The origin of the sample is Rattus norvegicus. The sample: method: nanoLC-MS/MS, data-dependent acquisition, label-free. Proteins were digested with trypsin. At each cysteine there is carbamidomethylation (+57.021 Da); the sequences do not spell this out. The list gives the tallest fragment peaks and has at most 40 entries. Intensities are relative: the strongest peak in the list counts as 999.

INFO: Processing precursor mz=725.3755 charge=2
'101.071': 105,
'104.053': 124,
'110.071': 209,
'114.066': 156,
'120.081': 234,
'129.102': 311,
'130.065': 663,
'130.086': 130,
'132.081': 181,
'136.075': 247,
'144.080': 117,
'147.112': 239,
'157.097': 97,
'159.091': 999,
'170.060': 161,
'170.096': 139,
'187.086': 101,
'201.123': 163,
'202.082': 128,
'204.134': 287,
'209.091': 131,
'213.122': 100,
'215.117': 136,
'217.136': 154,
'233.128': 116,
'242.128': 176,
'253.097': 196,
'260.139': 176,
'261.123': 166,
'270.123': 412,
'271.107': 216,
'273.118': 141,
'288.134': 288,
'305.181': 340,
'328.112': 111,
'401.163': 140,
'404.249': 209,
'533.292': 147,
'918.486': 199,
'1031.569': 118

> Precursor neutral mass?
Mass (neutral) 1448.736 Da, computed as (m/z − 1.00728) × 2.

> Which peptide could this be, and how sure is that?
1. WTMLSNALEVTGK - 99%

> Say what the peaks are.
y1 147.11, y2 204.13, y3 305.18, y4 404.25, y5 533.29, y9 918.49, y10 1031.57, b2 288.13, y1-H2O 129.10, y1-NH3 130.09, b2-H2O 270.12, b3-H2O 401.16, a2 260.14, internal LS 201.12, internal SN 202.08, internal SNA 273.12, imm(M) 104.05, imm(W) 159.09

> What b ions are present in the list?
b2.

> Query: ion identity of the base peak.
m/z 159.091 = imm(W); the immonium ion of tryptophan.

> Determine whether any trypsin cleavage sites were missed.
Zero missed sites.